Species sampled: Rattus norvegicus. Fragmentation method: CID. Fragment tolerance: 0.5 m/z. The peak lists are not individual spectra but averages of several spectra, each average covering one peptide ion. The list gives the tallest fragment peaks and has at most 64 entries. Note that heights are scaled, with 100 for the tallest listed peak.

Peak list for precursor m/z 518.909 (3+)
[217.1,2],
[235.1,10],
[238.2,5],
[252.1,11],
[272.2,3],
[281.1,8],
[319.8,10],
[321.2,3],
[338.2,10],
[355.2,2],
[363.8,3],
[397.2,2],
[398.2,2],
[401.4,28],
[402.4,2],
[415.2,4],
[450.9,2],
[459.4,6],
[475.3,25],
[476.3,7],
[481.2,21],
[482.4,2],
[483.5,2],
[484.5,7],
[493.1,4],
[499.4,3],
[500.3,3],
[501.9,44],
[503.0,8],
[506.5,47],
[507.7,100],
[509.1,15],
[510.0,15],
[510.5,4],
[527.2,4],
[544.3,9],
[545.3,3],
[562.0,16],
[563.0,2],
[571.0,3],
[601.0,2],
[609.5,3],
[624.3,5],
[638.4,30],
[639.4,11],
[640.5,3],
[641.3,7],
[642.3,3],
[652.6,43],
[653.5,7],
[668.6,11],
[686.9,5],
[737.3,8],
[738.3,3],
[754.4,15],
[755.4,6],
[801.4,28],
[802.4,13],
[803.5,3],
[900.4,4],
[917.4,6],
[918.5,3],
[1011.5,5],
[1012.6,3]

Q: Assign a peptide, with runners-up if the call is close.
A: NHYEPIYYHYR
Probability: 99%

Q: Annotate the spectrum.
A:
235.1: b2-NH3+
238.2: y3++
252.1: b2+
319.8: y4++
338.2: y2+
397.2: b3-H2O+
398.2: b3-NH3+
401.4: y5++
415.2: b3+
459.4: b7++
475.3: y3+
476.3: y3+ M+1
481.2: y10+++
506.5: y7++
527.2: b4-NH3+
544.3: b4+
545.3: b4+ M+1
562.0: y8-H2O++
571.0: y8++
609.5: b9++
624.3: b5-NH3+
638.4: y4+
639.4: y4+ M+1
641.3: b5+
642.3: b5+ M+1
652.6: y9++
754.4: b6+
755.4: b6+ M+1
801.4: y5+
802.4: y5+ M+1
900.4: b7-NH3+
917.4: b7+
918.5: b7+ M+1
1011.5: y7+
1012.6: y7+ M+1